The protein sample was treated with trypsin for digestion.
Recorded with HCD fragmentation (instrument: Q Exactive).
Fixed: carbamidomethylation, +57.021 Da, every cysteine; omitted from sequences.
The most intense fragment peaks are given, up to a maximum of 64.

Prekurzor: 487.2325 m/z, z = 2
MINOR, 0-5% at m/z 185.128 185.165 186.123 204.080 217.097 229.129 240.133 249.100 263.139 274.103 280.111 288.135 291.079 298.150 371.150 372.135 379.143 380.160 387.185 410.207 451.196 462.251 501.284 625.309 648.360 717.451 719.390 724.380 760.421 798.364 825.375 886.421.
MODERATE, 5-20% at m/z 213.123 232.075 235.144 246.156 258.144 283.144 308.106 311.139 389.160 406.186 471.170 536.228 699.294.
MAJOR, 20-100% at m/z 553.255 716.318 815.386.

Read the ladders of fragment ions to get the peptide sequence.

The precursor sits at m/z 487.2325 with charge 2+, so the neutral mass is 972.450 Da.

In the y series, reading runs from the C-terminus and begins at water plus a proton (19.018):
y2 246.156: +227.138 = a mass that would fit A + R, or L/I + N, or Q + V
y3 406.186: +160.030 = C(+57.02)
y4 553.255: +147.069 = F
y5 716.318: +163.063 = Y
y6 815.386: +99.068 = V
y7 886.421: +71.035 = A
What remains between the final y ion and the whole peptide (MH+)? 87.04 = S

That gives SAVYFC<227.138>; these steps do not settle the rest.

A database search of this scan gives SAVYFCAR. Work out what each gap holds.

AR weighs 227.138, for the gap of 227.138.
Total: 972.449 Da calculated, 972.450 Da from the precursor.

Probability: 99%
Identified fragments: y2 (246.156), y3 (406.186), y4 (553.255), y5 (716.318), y6 (815.386), y7 (886.421), b3 (258.144), y2-NH3 (229.129), y3-NH3 (389.160), y4-NH3 (536.228), y5-NH3 (699.294), y6-NH3 (798.364), b3-H2O (240.133), int. CA-CO (204.080), int. CA (232.075), int. VY-CO (235.144), int. VY (263.139), int. FC-CO (280.111), int. YF-CO (283.144), int. FC (308.106), int. YF (311.139), int. FCA (379.143), int. VYF (410.207), int. YFC (471.170)